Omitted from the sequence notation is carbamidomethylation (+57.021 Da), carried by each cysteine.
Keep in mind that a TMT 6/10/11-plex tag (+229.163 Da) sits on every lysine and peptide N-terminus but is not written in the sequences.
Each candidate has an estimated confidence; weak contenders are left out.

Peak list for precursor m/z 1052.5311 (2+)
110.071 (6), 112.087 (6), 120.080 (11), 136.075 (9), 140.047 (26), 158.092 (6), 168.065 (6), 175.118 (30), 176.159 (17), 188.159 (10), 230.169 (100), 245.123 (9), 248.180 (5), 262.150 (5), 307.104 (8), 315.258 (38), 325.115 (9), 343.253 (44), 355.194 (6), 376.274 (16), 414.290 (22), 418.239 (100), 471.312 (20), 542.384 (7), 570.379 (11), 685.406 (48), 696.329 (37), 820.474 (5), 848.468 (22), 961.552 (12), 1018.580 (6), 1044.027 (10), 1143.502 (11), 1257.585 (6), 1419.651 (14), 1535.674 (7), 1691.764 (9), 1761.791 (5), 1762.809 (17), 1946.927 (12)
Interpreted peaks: [(112.09, "immonium R-NH3"), (120.08, "immonium F"), (136.08, "immonium Y"), (158.09, "y1-NH3"), (175.12, "y1"), (230.17, "intact tag"), (245.12, "y2-NH3"), (262.15, "y2"), (315.26, "a1"), (343.25, "b1"), (414.29, "b2"), (418.24, "y4"), (471.31, "b3"), (542.38, "a4"), (570.38, "b4"), (685.41, "b5"), (696.33, "y6"), (820.47, "a6"), (848.47, "b6"), (961.55, "b7"), (1018.58, "b8"), (1143.50, "y11"), (1419.65, "y13"), (1761.79, "y17")]
Best match: IAGVDYIGFGADYDGVSR (confidence 99%)
Mods: only the fixed ones
Theoretical neutral mass: 2103.0476 Da
Precursor mass error: +0.0 ppm
Explained intensity: 77%
Backbone bonds with an ion: 12 of 17
Neutral mass: 2103.048 Da
Stretches of unproven order: F9-D12, Y13-D14, G15-V16

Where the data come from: The sample comes from Nematostella vectensis. Protease used: trypsin. Recorded on Q Exactive.